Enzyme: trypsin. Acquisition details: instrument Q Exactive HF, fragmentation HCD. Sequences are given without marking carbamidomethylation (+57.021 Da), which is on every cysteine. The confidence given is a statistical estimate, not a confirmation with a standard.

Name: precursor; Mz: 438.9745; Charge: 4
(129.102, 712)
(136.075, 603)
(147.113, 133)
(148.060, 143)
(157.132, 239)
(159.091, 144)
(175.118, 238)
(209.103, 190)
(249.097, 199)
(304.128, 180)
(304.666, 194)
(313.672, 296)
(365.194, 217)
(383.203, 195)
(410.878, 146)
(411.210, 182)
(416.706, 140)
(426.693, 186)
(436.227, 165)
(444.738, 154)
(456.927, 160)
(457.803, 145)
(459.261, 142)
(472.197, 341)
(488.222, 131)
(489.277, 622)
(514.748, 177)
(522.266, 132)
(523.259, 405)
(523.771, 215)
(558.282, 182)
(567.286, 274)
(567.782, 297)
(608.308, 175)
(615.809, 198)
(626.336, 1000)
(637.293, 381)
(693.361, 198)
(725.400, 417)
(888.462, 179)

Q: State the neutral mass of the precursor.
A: 1751.869 Da, found by subtracting 1.00728 from the m/z and multiplying the difference by 4.

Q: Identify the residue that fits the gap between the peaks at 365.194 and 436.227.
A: The spacing of 71.033 matches alanine (A), whose residue mass is 71.037.

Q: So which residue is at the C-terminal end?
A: Arginine, R.

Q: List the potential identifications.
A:
1. VQHASPSGTYVHTVNR [99%]

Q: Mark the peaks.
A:
175.118: y1
489.277: y4
626.336: y5
313.672: y5²⁺
725.400: y6
888.462: y7
444.738: y7²⁺
523.771: y9²⁺
567.286: y10²⁺
615.809: y11²⁺
410.878: y11³⁺
365.194: b3
436.227: b4
523.259: b5
514.748: b10²⁺
304.666: y5-H2O²⁺
558.282: y10-H2O²⁺
209.103: internal-HA
136.075: Y immonium
411.210: y11³⁺ 13C